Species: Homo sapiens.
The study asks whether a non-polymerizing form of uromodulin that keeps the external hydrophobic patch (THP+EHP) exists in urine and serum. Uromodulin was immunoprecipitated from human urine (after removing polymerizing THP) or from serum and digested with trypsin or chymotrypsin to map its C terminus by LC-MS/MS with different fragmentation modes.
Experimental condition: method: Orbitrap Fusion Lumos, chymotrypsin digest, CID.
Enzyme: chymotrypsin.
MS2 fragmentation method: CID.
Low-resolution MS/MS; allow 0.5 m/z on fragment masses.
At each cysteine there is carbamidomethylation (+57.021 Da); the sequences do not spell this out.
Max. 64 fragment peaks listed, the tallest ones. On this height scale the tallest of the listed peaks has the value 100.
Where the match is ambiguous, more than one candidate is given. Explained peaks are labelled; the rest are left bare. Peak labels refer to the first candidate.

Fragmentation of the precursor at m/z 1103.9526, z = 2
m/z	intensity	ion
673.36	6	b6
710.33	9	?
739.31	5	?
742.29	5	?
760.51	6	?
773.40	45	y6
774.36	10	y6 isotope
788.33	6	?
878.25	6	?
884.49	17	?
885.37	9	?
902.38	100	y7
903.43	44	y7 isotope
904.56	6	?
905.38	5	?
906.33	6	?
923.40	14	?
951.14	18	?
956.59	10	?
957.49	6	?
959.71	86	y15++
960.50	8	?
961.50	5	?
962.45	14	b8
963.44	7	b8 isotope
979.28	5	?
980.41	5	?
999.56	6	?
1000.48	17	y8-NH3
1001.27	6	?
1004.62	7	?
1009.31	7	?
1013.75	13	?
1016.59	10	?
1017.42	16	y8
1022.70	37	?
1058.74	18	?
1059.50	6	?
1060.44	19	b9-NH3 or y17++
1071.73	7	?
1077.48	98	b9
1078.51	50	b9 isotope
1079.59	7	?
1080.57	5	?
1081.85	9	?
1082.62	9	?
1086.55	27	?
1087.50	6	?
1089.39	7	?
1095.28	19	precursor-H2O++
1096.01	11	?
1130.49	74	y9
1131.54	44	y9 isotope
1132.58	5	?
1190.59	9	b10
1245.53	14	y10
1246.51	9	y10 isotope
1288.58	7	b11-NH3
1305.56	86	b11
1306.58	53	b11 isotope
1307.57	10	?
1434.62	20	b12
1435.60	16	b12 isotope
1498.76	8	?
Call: SSDRLNCEDIDECRTSSY, very strong, 99%
Molecular formula: C85H135N27O38S2 | Theoretical neutral mass: 2205.8903 Da | Intensity explained: 70% | Backbone bonds with an ion: 7 of 17 | Source protein: EGF-containing fibulin-like extracellular matrix protein 1 (EFEMP1, Q12805) | Species: Homo sapiens